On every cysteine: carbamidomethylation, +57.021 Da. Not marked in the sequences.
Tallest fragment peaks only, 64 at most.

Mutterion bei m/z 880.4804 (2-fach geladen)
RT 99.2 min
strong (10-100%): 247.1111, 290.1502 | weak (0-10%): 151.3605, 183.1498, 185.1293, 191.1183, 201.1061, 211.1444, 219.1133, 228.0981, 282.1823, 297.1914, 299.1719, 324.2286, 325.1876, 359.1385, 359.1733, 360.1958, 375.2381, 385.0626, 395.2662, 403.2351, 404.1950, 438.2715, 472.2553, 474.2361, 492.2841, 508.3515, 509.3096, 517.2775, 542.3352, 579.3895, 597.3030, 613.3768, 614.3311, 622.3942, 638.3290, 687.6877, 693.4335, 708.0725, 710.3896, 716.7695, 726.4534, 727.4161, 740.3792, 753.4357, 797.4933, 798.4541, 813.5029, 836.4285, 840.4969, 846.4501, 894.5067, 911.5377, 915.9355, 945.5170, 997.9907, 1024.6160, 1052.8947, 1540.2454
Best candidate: GIKEFLSHVINPLDR plus a sodium ion in place of a proton (+21.982 Da), site not determined, 0.40; else another sequence or form, 0.60
Annotation: 282.1823 (b3-NH3) | 290.1502 (y2) | 403.2351 (y3) | 517.2775 (b9^2+) | 597.3030 (b5) | 614.3311 (y5) | 710.3896 (b6) | 727.4161 (y6) | 945.5170 (y8-H2O)

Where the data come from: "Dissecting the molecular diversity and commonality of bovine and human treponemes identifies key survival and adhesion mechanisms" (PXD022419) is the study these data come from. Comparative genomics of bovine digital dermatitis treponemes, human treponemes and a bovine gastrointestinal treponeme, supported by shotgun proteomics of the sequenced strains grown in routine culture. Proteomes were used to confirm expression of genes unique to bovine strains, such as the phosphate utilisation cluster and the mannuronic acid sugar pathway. The sample: organism: Treponema phagedenis; material: cell pellet. Protein digestion was performed with trypsin. The mass spectrometer used for acquisition was Q Exactive.